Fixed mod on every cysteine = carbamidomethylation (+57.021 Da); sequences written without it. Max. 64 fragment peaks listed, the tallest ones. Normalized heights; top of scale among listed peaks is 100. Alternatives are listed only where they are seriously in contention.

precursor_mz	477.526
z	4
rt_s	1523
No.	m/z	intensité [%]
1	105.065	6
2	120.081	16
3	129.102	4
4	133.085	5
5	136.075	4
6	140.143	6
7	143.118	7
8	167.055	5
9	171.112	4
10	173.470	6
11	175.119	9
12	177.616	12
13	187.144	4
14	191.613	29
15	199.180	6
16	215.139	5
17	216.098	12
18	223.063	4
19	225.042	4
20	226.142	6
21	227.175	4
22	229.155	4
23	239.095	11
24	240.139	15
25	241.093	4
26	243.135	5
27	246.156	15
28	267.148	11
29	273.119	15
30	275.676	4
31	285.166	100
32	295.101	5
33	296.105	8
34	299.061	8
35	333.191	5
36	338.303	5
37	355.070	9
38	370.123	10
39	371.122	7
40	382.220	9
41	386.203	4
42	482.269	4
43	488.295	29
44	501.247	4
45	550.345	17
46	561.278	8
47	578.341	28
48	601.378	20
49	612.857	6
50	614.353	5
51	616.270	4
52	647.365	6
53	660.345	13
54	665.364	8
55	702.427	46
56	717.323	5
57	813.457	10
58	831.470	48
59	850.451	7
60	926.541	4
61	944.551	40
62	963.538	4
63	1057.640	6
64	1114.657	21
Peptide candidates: {"RQPPVSQGLLETLK(gg)AR": "firm, 99%"}
PTMs: a diglycine remnant of ubiquitin on K14; Formula: C82H143N27O25; Monoisotopic mass: 1906.0748 Da; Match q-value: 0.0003; Observed mass: 1906.075 Da; Order not fixed by the main ion series: R1-Q2
Explained peaks: b2+ at 285.166 | y6+ at 831.470 | y5+ at 702.427 | y7+ at 944.551 | b3++ at 191.613 | y3+ at 488.295 | b5+ at 578.341 | y9+ at 1114.657 | y4+ at 601.378 | a5+ at 550.345 | b4++ at 240.139 | y2+ at 246.156 | int. SQG at 273.119 | int. SQ at 216.098 | y6-H2O+ at 813.457 | b3+ at 382.220 | y1+ at 175.119 | b8+ at 850.451 | int. GL-CO at 143.118 | y10-H2O++ at 612.857 | y8+ at 1057.640 | int. LL-CO at 199.180 | b6-H2O+ at 647.365 | int. LE at 243.135 | b6++ at 333.191 | int. TL at 215.139 | y7-H2O+ at 926.541 | b9++ at 482.269 | int. GL at 171.112 | int. LL at 227.175 | int. SQGL at 386.203 | int. TL-CO at 187.144 | b9+ at 963.538

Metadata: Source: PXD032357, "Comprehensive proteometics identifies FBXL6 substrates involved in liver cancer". Taxonomy: Mus musculus. Sample conditions: material: liver tissue; health: normal tissue. Digestion enzyme: trypsin. Peptides were fragmented with HCD and the spectra were recorded on Orbitrap Fusion.